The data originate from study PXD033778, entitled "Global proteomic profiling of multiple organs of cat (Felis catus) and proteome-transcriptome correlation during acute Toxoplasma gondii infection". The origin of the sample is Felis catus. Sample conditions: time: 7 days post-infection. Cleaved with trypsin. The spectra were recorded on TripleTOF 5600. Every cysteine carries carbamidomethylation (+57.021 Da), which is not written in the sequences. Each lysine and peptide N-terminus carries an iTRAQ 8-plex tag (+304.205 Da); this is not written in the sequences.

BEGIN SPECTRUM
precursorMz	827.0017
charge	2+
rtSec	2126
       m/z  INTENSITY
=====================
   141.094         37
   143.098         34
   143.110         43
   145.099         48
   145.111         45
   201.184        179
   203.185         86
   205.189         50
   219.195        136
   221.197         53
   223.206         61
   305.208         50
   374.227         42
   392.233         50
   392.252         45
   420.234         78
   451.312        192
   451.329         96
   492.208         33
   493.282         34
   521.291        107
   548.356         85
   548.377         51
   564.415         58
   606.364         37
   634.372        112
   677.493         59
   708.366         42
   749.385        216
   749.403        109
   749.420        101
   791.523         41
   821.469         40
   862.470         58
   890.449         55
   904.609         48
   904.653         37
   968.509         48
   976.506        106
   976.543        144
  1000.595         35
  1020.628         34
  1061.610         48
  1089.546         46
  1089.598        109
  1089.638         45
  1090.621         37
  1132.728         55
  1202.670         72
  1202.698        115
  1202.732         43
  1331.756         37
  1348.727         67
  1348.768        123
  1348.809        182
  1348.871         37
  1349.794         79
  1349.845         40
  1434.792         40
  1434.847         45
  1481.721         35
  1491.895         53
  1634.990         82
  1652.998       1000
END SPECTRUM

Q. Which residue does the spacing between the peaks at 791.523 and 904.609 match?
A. The spacing of 113.086 matches leucine or isoleucine (L/I), whose residue mass is 113.084.

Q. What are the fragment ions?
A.
y1 +K: 451.312
y3 +LI: 677.493
y4 +N: 791.523
y5 +L: 904.609
y7 +ID: 1132.728
b1 +S: 392.252
b2 +E: 521.291
b3 +I: 634.372
b4 +D: 749.403
b5 +L: 862.470
b6 +N: 976.543
b7 +L: 1089.598
b8 +I: 1202.698

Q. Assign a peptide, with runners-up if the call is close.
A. SEIDLNLIK (99%)